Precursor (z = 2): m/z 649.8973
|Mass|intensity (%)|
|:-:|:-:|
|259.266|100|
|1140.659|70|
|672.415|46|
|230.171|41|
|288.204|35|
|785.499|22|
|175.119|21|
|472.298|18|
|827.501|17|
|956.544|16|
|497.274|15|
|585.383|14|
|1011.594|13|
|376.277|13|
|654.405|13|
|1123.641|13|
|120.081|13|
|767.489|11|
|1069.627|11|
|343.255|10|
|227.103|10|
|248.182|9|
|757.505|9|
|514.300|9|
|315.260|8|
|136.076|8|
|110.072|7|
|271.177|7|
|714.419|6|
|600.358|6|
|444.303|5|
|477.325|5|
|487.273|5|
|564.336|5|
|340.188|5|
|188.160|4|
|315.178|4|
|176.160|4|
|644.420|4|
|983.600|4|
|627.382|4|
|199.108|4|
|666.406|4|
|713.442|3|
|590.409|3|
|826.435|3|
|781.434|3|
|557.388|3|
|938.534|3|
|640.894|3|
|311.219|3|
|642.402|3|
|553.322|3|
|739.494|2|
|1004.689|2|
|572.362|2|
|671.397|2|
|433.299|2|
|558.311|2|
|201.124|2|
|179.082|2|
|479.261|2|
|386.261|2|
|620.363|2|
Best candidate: (+229.16)-LELSIPELR (confidence 0.99)
Modified residues: a TMT 6/10/11-plex tag on the N-terminus
Theoretical neutral mass: 1297.7808 Da
Bonds covered: 7 of 8
Protein: Transcription factor FapR (fapR, O34835)
Measured neutral mass: 1297.780 Da
Interpreted peaks: 175.119 (y(1)), 199.108 (int(PE-CO)), 201.124 (int(LS)), 227.103 (int(PE)), 230.171 (whole tag), 271.177 (y(2)-NH3), 288.204 (y(2)), 315.260 (a(1)), 340.188 (int(IPE)), 343.255 (b(1)), 444.303 (a(2)), 472.298 (b(2)), 497.274 (y(4)-NH3), 514.300 (y(4)), 557.388 (a(3)), 585.383 (b(3)), 627.382 (y(5)), 640.894 (prec-H2O++), 644.420 (a(4)), 654.405 (b(4)-H2O), 672.415 (b(4)), 714.419 (y(6)), 757.505 (a(5)), 767.489 (b(5)-H2O), 785.499 (b(5)), 827.501 (y(7)), 938.534 (y(8)-H2O), 956.544 (y(8)), 983.600 (a(7)), 1011.594 (b(7))

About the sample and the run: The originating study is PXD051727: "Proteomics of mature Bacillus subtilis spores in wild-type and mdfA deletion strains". Organism: Bacillus subtilis PY79. The proteins underwent trypsin digestion. Spectrometer: Orbitrap Fusion.